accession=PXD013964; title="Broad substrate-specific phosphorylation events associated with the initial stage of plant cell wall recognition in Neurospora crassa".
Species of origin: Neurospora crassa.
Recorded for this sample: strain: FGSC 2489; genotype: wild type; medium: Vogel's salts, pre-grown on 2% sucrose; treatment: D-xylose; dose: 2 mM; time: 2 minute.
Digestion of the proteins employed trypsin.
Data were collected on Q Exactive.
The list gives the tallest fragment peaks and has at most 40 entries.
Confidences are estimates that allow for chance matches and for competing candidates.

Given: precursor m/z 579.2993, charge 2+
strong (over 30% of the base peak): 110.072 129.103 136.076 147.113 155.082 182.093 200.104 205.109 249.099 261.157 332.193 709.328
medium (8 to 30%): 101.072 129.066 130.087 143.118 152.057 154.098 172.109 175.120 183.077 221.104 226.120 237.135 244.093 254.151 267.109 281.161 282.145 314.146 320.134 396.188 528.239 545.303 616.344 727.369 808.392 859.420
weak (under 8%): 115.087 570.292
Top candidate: QAVDQANVANK, probability 0.99
Modifications: none; Chemical formula: C47H80N16O18; Explained intensity: 59%; Backbone bonds with an ion: 7 of 10; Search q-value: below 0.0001; From protein: 5'-3' exoribonuclease 2 (exr-1, Q8WZX5); Protein's organism: Neurospora crassa; Residues whose order the peaks leave open: Q1-A2, D4-Q5, N7-V8
Ion assignments: 101.072 a1+, 129.103 y1-H2O+, 130.087 y1-NH3+, 147.113 y1+, 172.109 a2+, 182.093 b2-H2O+, 183.077 b2-NH3+, 200.104 b2+, 244.093 internal-DQ, 261.157 y2+, 281.161 b3-H2O+, 282.145 b3-NH3+, 314.146 internal-QAN, 332.193 y3+, 396.188 b4-H2O+, 545.303 y5+, 570.292 parent-H2O++, 616.344 y6+, 709.328 b7-H2O+, 727.369 y7-NH3+, 808.392 b8-H2O+, 859.420 y8+